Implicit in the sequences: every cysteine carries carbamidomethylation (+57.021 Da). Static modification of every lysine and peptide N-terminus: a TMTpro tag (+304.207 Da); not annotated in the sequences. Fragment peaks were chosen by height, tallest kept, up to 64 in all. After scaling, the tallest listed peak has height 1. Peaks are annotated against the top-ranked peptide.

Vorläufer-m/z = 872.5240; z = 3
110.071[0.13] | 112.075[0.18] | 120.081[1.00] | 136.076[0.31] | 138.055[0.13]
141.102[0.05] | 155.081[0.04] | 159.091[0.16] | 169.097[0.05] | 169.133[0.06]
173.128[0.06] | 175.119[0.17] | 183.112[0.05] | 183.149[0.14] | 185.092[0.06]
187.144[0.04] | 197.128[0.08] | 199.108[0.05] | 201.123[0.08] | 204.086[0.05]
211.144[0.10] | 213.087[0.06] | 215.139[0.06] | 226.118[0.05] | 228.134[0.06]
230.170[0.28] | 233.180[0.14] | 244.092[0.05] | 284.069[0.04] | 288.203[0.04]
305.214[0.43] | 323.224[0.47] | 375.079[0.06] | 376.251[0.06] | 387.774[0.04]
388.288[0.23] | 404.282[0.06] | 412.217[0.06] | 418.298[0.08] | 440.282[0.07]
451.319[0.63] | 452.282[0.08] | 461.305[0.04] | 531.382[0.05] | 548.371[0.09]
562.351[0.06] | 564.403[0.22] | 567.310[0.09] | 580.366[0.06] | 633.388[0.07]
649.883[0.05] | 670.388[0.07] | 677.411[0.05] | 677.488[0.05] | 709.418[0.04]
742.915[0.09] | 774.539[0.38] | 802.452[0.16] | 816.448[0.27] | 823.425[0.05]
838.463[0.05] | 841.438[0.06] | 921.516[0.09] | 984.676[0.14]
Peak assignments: 120.081 (imm. F), 451.319 (y_1), 305.214 (whole tag), 774.539 (y_4), 816.448 (b_9^2), 564.403 (y_2), 984.676 (y_6), 567.310 (b_2), 742.915 (b_8^2), 921.516 (b_11^2), 452.282 (b_1), 649.883 (b_6^2), 677.488 (y_3), 387.774 (y_4^2)
Assignment: FN(+0.98)DKLAEGFPLPLLK
Assignment confidence: 98%
Alternatives: none close
PTMs: deamidation on N2
Calculated monoisotopic mass: 2614.5556 Da
Precursor mass error: -2.1 ppm
Bonds covered: 9 of 14
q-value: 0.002

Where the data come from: Sample organism: Homo sapiens. The protease here was trypsin. Instrument: Orbitrap Exploris 480 (fragmentation by HCD).